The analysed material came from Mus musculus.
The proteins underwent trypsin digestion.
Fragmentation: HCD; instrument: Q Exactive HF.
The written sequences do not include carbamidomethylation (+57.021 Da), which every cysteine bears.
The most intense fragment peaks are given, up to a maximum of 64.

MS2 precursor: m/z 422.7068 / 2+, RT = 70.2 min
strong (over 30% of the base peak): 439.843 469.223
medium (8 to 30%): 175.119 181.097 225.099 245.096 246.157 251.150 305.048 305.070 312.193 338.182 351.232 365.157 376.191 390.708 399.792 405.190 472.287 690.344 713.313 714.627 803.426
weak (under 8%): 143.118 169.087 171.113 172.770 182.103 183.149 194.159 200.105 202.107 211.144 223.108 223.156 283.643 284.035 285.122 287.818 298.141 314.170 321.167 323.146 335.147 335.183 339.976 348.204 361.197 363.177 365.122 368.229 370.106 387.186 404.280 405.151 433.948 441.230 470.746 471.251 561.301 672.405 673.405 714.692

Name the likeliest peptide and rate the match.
{"HSLMPM[Oxidation]L": "95%"}

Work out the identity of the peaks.
ion	m/z
y3	376.191
b2	225.099
b3	338.182
b4	469.223
b5^2	283.643
b6	713.313
y3-CH4SO	312.193
a4	441.230
prec-CH4SO^2	390.708

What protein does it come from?
Apolipoprotein A-I (Apoa1, Q00623), residues 237 to 243.

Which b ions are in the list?
b2, b3, b4, b5 and b6.

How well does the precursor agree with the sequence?
Theoretical m/z 422.7064; mass error +0.9 ppm.